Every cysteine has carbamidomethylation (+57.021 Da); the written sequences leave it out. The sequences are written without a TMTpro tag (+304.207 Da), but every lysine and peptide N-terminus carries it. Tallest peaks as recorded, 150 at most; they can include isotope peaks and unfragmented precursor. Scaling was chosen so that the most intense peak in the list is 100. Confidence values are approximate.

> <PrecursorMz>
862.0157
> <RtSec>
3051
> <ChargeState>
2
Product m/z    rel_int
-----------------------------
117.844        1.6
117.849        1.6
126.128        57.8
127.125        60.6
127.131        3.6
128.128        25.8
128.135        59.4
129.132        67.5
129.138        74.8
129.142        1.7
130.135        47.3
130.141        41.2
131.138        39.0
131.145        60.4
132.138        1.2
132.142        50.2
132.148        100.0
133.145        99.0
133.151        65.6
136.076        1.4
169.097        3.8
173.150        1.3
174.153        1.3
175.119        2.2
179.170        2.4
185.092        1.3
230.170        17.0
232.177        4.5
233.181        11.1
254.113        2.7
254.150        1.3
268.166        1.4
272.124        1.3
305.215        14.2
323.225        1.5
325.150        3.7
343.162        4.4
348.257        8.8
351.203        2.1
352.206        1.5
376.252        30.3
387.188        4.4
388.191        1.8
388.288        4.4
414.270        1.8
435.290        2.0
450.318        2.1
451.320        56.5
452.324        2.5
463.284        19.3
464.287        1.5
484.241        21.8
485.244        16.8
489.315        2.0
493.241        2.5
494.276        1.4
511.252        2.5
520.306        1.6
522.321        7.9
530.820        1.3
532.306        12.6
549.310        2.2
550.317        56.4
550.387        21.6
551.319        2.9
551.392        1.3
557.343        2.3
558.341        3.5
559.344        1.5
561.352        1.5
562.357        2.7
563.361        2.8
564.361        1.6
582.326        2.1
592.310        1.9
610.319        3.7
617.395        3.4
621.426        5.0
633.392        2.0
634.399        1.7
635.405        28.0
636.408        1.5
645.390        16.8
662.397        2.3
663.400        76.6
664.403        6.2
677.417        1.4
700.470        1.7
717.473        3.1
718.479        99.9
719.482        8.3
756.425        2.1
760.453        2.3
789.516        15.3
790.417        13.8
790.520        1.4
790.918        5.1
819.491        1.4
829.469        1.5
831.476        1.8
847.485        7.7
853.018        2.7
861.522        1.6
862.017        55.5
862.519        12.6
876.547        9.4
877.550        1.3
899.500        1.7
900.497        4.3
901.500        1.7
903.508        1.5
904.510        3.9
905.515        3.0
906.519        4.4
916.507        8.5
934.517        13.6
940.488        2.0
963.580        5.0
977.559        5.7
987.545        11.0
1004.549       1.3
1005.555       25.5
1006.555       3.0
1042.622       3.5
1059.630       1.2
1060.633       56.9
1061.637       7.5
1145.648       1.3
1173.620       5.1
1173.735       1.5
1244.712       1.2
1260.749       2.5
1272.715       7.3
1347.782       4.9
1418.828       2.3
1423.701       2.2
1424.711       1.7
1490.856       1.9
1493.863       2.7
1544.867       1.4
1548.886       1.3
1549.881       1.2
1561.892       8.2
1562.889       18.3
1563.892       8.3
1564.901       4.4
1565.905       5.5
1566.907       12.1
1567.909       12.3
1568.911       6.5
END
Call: ASSLPSSAPAVK [99%]
Formula: C64[13C]14H133N15[15N]4O23; Precursor mass error: -0.3 ppm; Bond coverage: 11 of 11; From protein: Zinc finger protein 318 (ZNF318, Q5VUA4); Location: 567-578; Protein's organism: Homo sapiens; Order not fixed by the main ion series: none
Fragment annotation: 126.128 is tag reporter, 127.125 is tag reporter, 127.131 is tag reporter, 128.128 is tag reporter, 128.135 is tag reporter, 129.132 is tag reporter, 129.138 is tag reporter, 129.142 is tag reporter, 130.135 is tag reporter, 130.141 is tag reporter, 131.138 is tag reporter, 131.145 is tag reporter, 132.138 is tag reporter, 132.142 is tag reporter, 132.148 is tag reporter, 133.145 is tag reporter, 133.151 is tag reporter, 169.097 is int(AP), 185.092 is int(PS), 254.113 is int(PSS-H2O), 268.166 is int(PAV), 272.124 is int(PSS), 305.215 is tag ion, 343.162 is int(PSSA), 348.257 is a1, 376.252 is b1, 435.290 is a2, 451.320 is y1, 452.324 is y1 iso1, 463.284 is b2, 464.287 is b2 iso1, 511.252 is int(PSSAPA), 522.321 is a3, 530.820 is y8++, 532.306 is b3-H2O, 550.317 is b3, 550.387 is y2, 551.319 is b3 iso1, 551.392 is y2 iso1, 621.426 is y3, 635.405 is a4, 636.408 is a4 iso1, 645.390 is b4-H2O, 663.400 is b4, 664.403 is b4 iso1, 700.470 is y4-H2O, 718.479 is y4, 719.482 is y4 iso1, 760.453 is b5, 789.516 is y5, 790.520 is y5 iso1, 819.491 is a6, 829.469 is b6-H2O, 847.485 is b6, 853.018 is prec-H2O++, 862.017 is prec++, 862.519 is prec++ iso1, 876.547 is y6, 877.550 is y6 iso1, 906.519 is a7, 916.507 is b7-H2O, 934.517 is b7, 963.580 is y7, 977.559 is a8, 987.545 is b8-H2O, 1005.555 is b8, 1006.555 is b8 iso1, 1042.622 is y8-H2O, 1060.633 is y8, 1061.637 is y8 iso1, 1244.712 is a11, 1260.749 is y10, 1272.715 is b11, 1347.782 is y11

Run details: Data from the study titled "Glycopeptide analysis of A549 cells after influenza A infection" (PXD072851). Recorded for this sample: organism: Homo sapiens; influenza A virus; strain: A549; material: cells; fraction: F14. Enzyme used for proteolysis: trypsin. Fragmentation used: HCD.